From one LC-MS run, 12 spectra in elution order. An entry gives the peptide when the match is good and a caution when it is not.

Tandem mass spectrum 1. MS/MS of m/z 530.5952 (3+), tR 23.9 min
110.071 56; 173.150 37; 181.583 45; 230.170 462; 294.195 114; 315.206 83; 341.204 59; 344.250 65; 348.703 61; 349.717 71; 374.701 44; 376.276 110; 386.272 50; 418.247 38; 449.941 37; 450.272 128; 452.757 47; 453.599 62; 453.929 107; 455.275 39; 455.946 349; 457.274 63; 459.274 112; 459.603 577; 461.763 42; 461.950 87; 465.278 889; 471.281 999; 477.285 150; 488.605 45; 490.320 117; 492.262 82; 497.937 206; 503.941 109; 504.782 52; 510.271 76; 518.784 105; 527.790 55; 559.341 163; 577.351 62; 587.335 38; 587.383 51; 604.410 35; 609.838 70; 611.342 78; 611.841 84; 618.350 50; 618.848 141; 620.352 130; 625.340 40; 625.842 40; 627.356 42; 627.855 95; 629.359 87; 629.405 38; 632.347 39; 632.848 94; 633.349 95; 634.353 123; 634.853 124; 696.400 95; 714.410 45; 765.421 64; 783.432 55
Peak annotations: y1 at 376.276, y2 at 490.320, b1 at 386.272, b3 at 629.405, b3 2+ at 315.206, y3-H3PO4 at 559.341, y4-H3PO4 at 696.400, y4-H3PO4 2+ at 348.703, b4-H3PO4 2+ at 349.717, b5-H3PO4 2+ at 418.247, prec-H3PO4 3+ at 497.937, imm. H at 110.071, cleaved tag at 230.170
Top candidate: (+229.16)-RSRS(+79.97)HS(+79.97)NK(+229.16)
Confidence in the match: high, 85%
Close rivals: another sequence or form [very low, 15%]
Theoretical neutral mass: 1588.7642 Da
Intensity explained: 20%
Residues the ladder does not order: S2-R3, S4-S6

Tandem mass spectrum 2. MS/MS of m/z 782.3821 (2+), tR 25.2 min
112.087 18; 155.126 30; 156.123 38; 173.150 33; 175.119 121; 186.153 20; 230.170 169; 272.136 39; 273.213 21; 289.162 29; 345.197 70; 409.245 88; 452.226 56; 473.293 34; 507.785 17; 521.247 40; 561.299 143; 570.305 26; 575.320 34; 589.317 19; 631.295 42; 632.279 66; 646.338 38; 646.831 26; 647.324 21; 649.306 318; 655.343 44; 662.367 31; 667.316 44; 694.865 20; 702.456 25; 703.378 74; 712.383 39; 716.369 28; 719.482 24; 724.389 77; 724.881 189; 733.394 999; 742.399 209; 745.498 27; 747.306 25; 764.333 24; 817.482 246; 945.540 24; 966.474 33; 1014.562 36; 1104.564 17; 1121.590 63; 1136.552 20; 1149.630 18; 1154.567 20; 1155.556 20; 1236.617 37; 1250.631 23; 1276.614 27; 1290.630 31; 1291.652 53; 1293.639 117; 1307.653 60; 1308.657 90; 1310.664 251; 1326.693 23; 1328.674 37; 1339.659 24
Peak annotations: y1 at 175.119, y2 at 289.162, y3 at 452.226, b1 at 345.197, b2 at 702.456, b3 at 817.482, b4 at 945.540, y2-NH3 at 272.136, y4-H3PO4 at 521.247, y5-H3PO4 at 649.306, y6-H3PO4 at 764.333, y7-H3PO4 at 1121.590, y7-H3PO4 2+ at 561.299, b5-H3PO4 at 1014.562, b5-H3PO4 2+ at 507.785, b6-H3PO4 2+ at 589.317, b7-H3PO4 2+ at 646.338, prec-H3PO4 2+ at 733.394, int K(+229.16)D at 473.293, imm. R-NH3 at 112.087, cleaved tag at 230.170
Top candidate: (+229.16)-DK(+229.16)DQS(+79.97)YNR
Confidence in the match: very high, 99%
Theoretical neutral mass: 1562.7496 Da
Intensity explained: 54%
Residues the ladder does not order: none

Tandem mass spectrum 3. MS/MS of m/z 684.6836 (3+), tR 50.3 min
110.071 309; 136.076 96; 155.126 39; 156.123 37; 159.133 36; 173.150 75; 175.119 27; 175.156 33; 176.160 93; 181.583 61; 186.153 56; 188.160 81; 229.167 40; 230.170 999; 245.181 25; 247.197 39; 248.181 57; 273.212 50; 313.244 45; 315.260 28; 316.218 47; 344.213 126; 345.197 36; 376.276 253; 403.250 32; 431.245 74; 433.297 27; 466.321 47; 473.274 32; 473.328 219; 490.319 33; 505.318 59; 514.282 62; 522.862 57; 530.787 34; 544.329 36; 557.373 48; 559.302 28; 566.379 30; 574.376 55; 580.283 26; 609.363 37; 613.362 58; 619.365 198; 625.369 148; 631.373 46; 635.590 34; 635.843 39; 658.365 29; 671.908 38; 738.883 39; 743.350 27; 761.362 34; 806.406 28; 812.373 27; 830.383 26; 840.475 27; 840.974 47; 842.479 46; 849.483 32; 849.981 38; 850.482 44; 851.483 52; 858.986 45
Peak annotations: y1 at 376.276, y2 at 473.328, y3 at 574.376, y4 2+ at 466.321, y5 2+ at 522.862, b1 at 344.213, b2 at 431.245, y6-H3PO4 2+ at 557.373, y8-H3PO4 2+ at 671.908, b3-H3PO4 at 514.282, b5-H3PO4 at 743.350, b10-NH3 2+ at 830.383, a1 at 316.218, a2 at 403.250, cleaved tag at 230.170
Top candidate: (+229.16)-NST(+79.97)NDS(+79.97)IK(+229.16)TPK(+229.16)
Confidence in the match: high, 95%
Theoretical neutral mass: 2051.0310 Da
Intensity explained: 45%
Residues the ladder does not order: T3-S6

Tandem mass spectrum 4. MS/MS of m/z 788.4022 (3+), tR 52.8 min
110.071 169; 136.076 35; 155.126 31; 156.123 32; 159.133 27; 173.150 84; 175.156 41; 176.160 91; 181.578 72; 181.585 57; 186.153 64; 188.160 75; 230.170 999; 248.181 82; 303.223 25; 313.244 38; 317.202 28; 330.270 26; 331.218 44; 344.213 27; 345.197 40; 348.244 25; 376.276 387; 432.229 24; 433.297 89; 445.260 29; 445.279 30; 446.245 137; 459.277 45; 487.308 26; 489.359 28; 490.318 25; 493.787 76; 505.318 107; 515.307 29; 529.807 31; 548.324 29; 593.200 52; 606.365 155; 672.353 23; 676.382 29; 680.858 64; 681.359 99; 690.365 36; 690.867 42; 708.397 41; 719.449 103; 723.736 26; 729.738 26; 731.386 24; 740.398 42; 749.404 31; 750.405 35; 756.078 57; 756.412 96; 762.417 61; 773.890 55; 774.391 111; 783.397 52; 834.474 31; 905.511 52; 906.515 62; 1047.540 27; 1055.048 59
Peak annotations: y1 at 376.276, y2 at 505.318, y3 at 606.365, y4 at 719.449, y5 at 834.474, y6 at 905.511, b1 at 331.218, b2 at 446.245, b4 2+ at 459.277, y2-H2O at 487.308, b5-H3PO4 2+ at 493.787, b9-H3PO4 2+ at 680.858, b11-H3PO4 2+ at 773.890, a1 at 303.223, cleaved tag at 230.170, b9-H3PO4 2+ isotope at 681.359
Top candidate: (+229.16)-TDK(+229.16)NS(+79.97)ASTDADITEK(+229.16)
Confidence in the match: high, 90%
Close rivals: (+229.16)-TDK(+229.16)NSAS(+79.97)TDADITEK(+229.16) [very low, 5%]
The doubt is over which residue is modified.
Theoretical neutral mass: 2362.1874 Da
Intensity explained: 51%
Residues the ladder does not order: K3-N4, S5-D9

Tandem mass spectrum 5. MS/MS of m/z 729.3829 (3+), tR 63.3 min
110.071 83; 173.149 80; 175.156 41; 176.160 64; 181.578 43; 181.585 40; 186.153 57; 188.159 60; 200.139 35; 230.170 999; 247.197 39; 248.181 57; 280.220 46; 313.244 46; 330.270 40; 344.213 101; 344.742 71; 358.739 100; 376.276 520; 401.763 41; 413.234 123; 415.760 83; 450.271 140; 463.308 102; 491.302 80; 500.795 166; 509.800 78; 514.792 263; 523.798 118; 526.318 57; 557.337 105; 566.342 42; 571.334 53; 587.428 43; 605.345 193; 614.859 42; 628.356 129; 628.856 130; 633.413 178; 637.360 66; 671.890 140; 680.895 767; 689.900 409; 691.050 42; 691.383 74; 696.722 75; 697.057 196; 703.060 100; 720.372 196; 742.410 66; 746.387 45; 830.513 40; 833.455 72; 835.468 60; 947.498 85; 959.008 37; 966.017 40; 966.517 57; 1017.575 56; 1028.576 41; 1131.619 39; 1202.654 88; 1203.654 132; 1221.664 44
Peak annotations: y1 at 376.276, y2 at 491.302, y3 at 605.345, y4 at 720.372, y5 at 833.455, y6 at 947.498, b1 at 587.428, b2 2+ at 358.739, b3 at 830.513, b3 2+ at 415.760, b4-H3PO4 2+ at 450.271, b5-H3PO4 at 1028.576, b5-H3PO4 2+ at 514.792, b6-H3PO4 2+ at 571.334, b7-H3PO4 2+ at 628.356, b9-H3PO4 2+ at 742.410, prec-H3PO4 3+ at 696.722, cleaved tag at 230.170, b7-H3PO4 2+ isotope at 628.856
Top candidate: (+229.16)-K(+229.16)ENS(+79.97)EINLDNDK(+229.16)
Confidence in the match: very high, 99%
Theoretical neutral mass: 2185.1236 Da
Intensity explained: 43%
Residues the ladder does not order: S4-I6

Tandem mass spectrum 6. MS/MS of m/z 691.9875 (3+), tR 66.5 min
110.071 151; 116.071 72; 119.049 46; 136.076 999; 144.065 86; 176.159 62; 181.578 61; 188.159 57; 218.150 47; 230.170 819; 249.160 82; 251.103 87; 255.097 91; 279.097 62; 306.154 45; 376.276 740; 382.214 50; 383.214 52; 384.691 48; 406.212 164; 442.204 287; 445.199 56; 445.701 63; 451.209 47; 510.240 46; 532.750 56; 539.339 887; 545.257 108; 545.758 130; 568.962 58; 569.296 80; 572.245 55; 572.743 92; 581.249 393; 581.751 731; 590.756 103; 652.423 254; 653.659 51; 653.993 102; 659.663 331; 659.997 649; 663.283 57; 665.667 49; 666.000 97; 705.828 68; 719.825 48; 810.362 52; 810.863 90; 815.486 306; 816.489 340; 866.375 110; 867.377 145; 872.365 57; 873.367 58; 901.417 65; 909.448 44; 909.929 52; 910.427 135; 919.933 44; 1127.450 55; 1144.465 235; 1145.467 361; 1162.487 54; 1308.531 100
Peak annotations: y1 at 376.276, y2 at 539.339, y3 at 652.423, y4 at 815.486, b1 at 144.065, b2-H2O at 255.097, b6-H3PO4 2+ at 384.691, b7-H3PO4 2+ at 442.204, b9-H3PO4 2+ at 581.249, a1 at 116.071, imm. Y at 136.076, cleaved tag at 230.170
Top candidate: (+42.01)-TENRS(+79.97)RDYDYLYK(+229.16)
Confidence in the match: moderate, 80%
Close rivals: (+42.01)-T(+79.97)ENRSRDYDYLYK(+229.16) [very low, 20%]
The doubt is over which residue is modified.

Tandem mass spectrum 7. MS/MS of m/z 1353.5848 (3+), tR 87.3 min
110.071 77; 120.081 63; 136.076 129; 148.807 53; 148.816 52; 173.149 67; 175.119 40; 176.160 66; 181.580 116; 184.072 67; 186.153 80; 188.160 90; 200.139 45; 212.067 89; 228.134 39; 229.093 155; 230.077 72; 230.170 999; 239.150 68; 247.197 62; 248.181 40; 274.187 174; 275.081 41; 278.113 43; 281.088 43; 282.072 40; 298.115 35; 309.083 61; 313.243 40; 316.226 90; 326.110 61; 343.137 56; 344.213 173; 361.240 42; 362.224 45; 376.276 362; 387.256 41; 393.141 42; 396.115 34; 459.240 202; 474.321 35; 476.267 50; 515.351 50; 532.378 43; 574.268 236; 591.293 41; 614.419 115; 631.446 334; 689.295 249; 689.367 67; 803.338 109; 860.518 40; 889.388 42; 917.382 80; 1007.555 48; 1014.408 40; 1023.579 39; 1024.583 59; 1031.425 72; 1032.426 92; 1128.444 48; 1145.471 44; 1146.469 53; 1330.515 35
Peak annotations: y1 at 376.276, y2 at 532.378, y3 at 631.446, y3 2+ at 316.226, y5 at 860.518, y6 at 1023.579, b1 at 344.213, b2 at 459.240, b3 at 574.268, b4 at 689.295, b5 at 803.338, b6 at 917.382, b7 at 1031.425, b8 at 1145.471, y2-NH3 at 515.351, y3-NH3 at 614.419, b8-NH3 at 1128.444, a6 at 889.388, int NI-CO at 200.139, int NI at 228.134, int NN at 229.093, int DN at 230.077, int C(+57.02)N at 275.081, int YN at 278.113, int NNN at 343.137, int YND at 393.141, imm. F at 120.081, imm. Y at 136.076, cleaved tag at 230.170, b7 isotope at 1032.426, b8 isotope at 1146.469
Top candidate: (+229.16)-NDDDNNNNSDNNFC(+57.02)NNNIY(+79.97)NNNIYNDVRK(+229.16)
Confidence in the match: low, 45%
Close rivals: (+229.16)-NDDDNNNNS(+79.97)DNNFC(+57.02)NNNIYNNNIYNDVRK(+229.16) [low, 40%]; another sequence or form [very low, 15%]
The doubt is over which residue is modified.

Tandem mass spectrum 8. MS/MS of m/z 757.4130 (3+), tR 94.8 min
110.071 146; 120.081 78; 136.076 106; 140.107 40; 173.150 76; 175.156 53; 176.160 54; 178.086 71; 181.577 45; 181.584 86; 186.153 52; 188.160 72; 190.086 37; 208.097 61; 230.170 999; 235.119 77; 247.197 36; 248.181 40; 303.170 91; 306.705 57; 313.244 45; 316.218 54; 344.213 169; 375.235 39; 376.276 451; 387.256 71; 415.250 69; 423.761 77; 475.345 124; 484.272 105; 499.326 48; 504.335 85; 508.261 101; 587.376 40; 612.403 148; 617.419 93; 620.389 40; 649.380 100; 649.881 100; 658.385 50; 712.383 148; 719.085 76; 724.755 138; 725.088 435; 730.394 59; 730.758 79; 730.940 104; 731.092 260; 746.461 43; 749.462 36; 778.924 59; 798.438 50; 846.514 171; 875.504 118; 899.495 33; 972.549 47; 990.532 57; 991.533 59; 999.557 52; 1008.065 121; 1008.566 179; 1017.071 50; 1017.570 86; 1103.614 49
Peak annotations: y1 at 376.276, y2 at 504.335, y3 at 617.419, y4 at 746.461, y5 at 875.504, y6 at 990.532, y7 at 1103.614, y8 2+ at 730.940, b1 at 344.213, b2 at 415.250, b3-H3PO4 at 484.272, b5-H3PO4 at 712.383, b8-H3PO4 2+ at 649.380, a1 at 316.218, a2 at 387.256, prec-H3PO4 3+ at 724.755, cleaved tag at 230.170, b8-H3PO4 2+ isotope at 649.881, y6 isotope at 991.533
Top candidate: (+229.16)-NAS(+79.97)LDK(+229.16)IDEELQK(+229.16)
Confidence in the match: very high, 99%
Theoretical neutral mass: 2269.2175 Da
Intensity explained: 44%
Residues the ladder does not order: S3-D5

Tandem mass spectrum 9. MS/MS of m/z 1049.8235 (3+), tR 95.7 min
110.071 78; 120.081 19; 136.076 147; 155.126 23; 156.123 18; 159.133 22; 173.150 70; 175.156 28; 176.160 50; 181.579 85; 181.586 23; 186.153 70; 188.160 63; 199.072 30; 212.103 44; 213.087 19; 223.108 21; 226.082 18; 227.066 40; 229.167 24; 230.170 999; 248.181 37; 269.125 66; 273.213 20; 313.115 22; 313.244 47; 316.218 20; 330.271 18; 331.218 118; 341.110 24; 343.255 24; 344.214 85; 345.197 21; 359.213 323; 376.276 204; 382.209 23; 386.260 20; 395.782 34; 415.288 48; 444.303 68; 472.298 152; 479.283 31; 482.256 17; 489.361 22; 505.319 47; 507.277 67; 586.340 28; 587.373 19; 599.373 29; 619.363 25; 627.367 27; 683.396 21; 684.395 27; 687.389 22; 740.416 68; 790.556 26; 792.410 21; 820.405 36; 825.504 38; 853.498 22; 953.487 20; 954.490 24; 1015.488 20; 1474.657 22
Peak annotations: y1 at 376.276, y2 at 505.319, y3 at 619.363, b1 at 359.213, b2 at 472.298, b4 at 683.396, b5 at 740.416, b6 at 853.498, a1 at 331.218, a2 at 444.303, a6 at 825.504, int PNG at 269.125, int LPNG at 382.209, int PDGK(+229.16) at 627.367, cleaved tag at 230.170
Top candidate: (+229.16)-ELPNGIPDGK(+229.16)PNDMS(+79.97)S(+79.97)EENEK(+229.16)
Confidence in the match: high, 90%
Theoretical neutral mass: 3146.4489 Da
Intensity explained: 56%
Residues the ladder does not order: P3-N4, P7-E18

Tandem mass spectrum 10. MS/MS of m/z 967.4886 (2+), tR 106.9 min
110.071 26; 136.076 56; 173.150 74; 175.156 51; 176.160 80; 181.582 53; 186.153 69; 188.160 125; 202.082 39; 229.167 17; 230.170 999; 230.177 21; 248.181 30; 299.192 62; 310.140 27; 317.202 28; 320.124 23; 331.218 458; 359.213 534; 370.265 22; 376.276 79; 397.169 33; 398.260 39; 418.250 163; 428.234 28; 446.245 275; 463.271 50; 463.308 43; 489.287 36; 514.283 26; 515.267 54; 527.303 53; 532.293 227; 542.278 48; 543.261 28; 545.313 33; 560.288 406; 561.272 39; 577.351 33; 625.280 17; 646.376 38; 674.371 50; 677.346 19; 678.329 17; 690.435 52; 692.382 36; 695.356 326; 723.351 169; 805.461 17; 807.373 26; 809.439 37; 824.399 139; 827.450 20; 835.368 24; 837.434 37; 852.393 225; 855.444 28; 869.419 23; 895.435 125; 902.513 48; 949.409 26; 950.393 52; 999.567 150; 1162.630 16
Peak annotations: y1 at 376.276, y2 at 463.308, y3 at 577.351, y4 at 690.435, y5 at 805.461, y6 at 902.513, y7 at 999.567, y8 at 1162.630, b1 at 397.169, b3 at 625.280, b2-H3PO4 at 398.260, b3-H3PO4 at 527.303, b4-H3PO4 at 674.371, b5-H3PO4 at 837.434, imm. Y at 136.076, cleaved tag at 230.170
Top candidate: (+229.16)-S(+79.97)VEFYPPDINSK(+229.16)
Confidence in the match: high, 90%
Theoretical neutral mass: 1932.9640 Da
Intensity explained: 28%
Residues the ladder does not order: V2-E3

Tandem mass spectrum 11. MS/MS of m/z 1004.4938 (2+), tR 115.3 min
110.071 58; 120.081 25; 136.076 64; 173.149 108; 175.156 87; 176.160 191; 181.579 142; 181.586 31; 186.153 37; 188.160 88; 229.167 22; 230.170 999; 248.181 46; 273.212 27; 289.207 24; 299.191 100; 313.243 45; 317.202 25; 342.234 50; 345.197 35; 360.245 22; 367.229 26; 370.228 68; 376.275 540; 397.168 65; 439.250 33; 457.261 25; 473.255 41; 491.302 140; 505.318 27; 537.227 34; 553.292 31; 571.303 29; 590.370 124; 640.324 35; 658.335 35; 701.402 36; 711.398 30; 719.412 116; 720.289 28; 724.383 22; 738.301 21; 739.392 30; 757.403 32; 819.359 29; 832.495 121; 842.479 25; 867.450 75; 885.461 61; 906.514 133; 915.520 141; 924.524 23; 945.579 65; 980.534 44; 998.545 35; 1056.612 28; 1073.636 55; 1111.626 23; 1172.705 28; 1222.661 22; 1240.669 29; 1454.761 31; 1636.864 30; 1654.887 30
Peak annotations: y1 at 376.275, y2 at 491.302, y3 at 590.370, y4 at 719.412, y5 at 832.495, y6 at 945.579, y7 at 1073.636, y8 at 1172.705, b1 at 397.168, y4-H2O at 701.402, y7-NH3 at 1056.612, b2-H3PO4 at 370.228, b3-H3PO4 at 457.261, b3-H2O at 537.227, b4-H3PO4 at 571.303, b5-H3PO4 at 738.301, cleaved tag at 230.170
Top candidate: (+229.16)-S(+79.97)ASNS(+79.97)VQIIEVDK(+229.16)
Confidence in the match: high, 95%
Theoretical neutral mass: 2006.9732 Da
Intensity explained: 52%
Residues the ladder does not order: A2-S5

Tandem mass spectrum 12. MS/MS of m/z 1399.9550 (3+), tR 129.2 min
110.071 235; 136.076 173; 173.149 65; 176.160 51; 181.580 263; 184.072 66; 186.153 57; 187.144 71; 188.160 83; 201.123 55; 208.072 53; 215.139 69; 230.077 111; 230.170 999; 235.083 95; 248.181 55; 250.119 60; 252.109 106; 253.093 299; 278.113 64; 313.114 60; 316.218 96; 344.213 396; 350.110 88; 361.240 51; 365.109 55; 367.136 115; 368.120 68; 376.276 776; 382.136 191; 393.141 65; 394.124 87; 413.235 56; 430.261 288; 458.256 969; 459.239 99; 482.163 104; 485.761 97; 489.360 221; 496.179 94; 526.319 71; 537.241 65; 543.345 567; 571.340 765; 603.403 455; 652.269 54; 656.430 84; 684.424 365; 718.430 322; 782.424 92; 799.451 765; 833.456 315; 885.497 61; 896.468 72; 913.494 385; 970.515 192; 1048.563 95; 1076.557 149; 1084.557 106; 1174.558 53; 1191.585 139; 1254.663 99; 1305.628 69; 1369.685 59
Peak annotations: y1 at 376.276, y2 at 489.360, y3 at 603.403, y4 at 718.430, y5 at 833.456, y6 at 970.515, y6 2+ at 485.761, y7 at 1084.557, y9 at 1254.663, y10 at 1369.685, b1 at 344.213, b2 at 458.256, b3 at 571.340, b4 at 684.424, b5 at 799.451, b6 at 913.494, b7 at 1076.557, b5-NH3 at 782.424, b6-NH3 at 896.468, a1 at 316.218, a2 at 430.261, a3 at 543.345, a4 at 656.430, a6 at 885.497, a7 at 1048.563, int IT-CO at 187.144, int IT at 215.139, int DN at 230.077, int NY-CO at 250.119, int NH at 252.109, int HD at 253.093, int NY at 278.113, int NHD at 367.136, int HDD at 368.120, int DNY at 393.141, int YDD at 394.124, int NHDD at 482.163, imm. H at 110.071, imm. Y at 136.076, cleaved tag at 230.170
Top candidate: (+229.16)-NNIIDNYNNYDDINS(+79.97)S(+79.97)NEITIDGLNHDDNIK(+229.16)
Confidence in the match: very low, 25%
Close rivals: (+229.16)-NNIIDNYNNY(+79.97)DDINS(+79.97)SNEITIDGLNHDDNIK(+229.16) [very low, 15%]; (+229.16)-NNIIDNYNNY(+79.97)DDINSS(+79.97)NEITIDGLNHDDNIK(+229.16) [very low, 15%]; (+229.16)-NNIIDNYNNYDDINS(+79.97)SNEIT(+79.97)IDGLNHDDNIK(+229.16) [very low, 15%]; another sequence or form [very low, 30%]
The doubt is over which residue is modified.

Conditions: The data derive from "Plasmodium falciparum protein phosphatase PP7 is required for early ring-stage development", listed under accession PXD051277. Sample origin: Plasmodium falciparum 3D7. The study examines the role of the calcium-dependent phosphatase PP7 in asexual blood-stage Plasmodium falciparum using a rapamycin-inducible DiCre gene disruption line. Schizonts from vehicle (DMSO) and rapamycin-treated PP7-HA:loxP parasites (five replicates each) were pooled into one TMT10plex set for phosphoproteomics, so each run mixes both conditions. Sample details: strain: 3D7 DiCre PP7-HA:loxP; material: schizonts (saponin-lysed parasite pellet); medium: RPMI 1640 with Albumax II in human erythrocytes; extract: SMOAC phosphopeptide enrichment, basic reversed-phase fractionation; tmt channels: vehicle (DMSO) vs rapamycin-induced PP7 disruption, 5 each; fraction: fraction 4. Enzyme: trypsin. How were the spectra acquired? On Orbitrap Eclipse, using HCD.